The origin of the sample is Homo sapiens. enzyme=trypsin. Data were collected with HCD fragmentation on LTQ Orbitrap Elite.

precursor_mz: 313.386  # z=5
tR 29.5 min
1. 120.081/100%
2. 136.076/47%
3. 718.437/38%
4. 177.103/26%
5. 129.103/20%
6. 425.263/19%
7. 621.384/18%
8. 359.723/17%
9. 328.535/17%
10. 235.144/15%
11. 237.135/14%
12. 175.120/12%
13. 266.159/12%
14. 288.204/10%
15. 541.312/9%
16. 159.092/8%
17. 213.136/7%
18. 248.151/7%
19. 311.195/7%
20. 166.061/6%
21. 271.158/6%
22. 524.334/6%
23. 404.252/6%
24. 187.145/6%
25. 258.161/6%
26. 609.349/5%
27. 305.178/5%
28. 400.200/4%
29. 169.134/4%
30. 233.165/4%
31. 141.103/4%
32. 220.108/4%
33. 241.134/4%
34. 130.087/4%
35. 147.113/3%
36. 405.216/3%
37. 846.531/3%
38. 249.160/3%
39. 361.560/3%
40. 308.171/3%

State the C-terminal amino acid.
Arginine, symbol R.

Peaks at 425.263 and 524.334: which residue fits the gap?
The step is 99.071; valine (V) has residue mass 99.068 and matches it.

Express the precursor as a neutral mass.
(m/z − 1.00728) × 5 = 1561.894 Da.

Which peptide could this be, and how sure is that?
GFIYVHKPPVHIR
Chance of being right: 0.99

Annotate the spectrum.
imm F	120.081
imm Y	136.076
y1+	175.120
a2+	177.103
y3++	213.136
internal VH	237.135
internal HK	266.159
y2+	288.204
y5++	311.195
y8+++	328.535
y6++	359.723
y9+++	361.560
internal YVH	400.200
y3+	425.263
y4+	524.334
y5+	621.384
y6+	718.437
y7+	846.531

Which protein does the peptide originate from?
FACT complex subunit SSRP1 (SSRP1, Q08945), residues 358 to 370.